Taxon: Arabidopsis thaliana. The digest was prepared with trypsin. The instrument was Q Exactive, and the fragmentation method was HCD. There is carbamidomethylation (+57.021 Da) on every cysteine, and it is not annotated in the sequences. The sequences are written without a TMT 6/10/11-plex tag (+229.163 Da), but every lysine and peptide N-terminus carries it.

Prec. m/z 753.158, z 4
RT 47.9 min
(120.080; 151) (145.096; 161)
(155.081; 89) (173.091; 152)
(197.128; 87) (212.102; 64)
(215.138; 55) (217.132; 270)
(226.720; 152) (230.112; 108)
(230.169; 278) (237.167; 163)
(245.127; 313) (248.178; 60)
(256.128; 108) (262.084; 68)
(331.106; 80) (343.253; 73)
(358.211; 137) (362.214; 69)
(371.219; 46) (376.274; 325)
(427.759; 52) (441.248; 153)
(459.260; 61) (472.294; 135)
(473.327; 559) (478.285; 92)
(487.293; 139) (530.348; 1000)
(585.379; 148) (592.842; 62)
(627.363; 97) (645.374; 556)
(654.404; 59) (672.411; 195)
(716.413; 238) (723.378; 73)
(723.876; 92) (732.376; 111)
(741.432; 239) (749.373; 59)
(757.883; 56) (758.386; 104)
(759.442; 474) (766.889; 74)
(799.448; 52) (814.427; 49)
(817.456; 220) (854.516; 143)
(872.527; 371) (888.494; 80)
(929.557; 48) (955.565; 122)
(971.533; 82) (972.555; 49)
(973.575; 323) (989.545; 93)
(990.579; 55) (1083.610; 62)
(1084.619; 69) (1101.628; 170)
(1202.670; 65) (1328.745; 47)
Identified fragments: 376.274 y1; 473.327 y2; 237.167 y2++; 530.348 y3; 645.374 y4; 716.413 y5; 817.456 y6; 888.494 y7; 989.545 y8; 343.253 b1; 472.294 b2; 585.379 b3; 672.411 b4; 759.442 b5; 872.527 b6; 973.575 b7; 1101.628 b8; 1202.670 b9; 627.363 y4-H2O; 799.448 y6-H2O; 971.533 y8-H2O; 1328.745 y11-H2O; 654.404 b4-H2O; 741.432 b5-H2O; 854.516 b6-H2O; 955.565 b7-H2O; 1083.610 b8-H2O; 145.096 int. TA-CO; 155.081 int. GP; 173.091 int. TA; 197.128 int. LT-H2O; 212.102 int. TQ-H2O; 215.138 int. LT; 217.132 int. PF-CO; 230.112 int. TQ; 245.127 int. PF; 262.084 int. NM[Oxidation]; 358.211 int. LPF; 459.260 int. PFIT; 120.080 immonium F; 230.169 whole tag; 1084.619 b8-H2O M+1
Rank 1: IELSSLTQTNM[Oxidation]SLPFITATADGPK (0.99)
Modified residues: oxidation on M11; Chemical formula: C127[13C]8H223N29[15N]2O43S; Explained intensity: 82%; Order taken from the database: N10-I16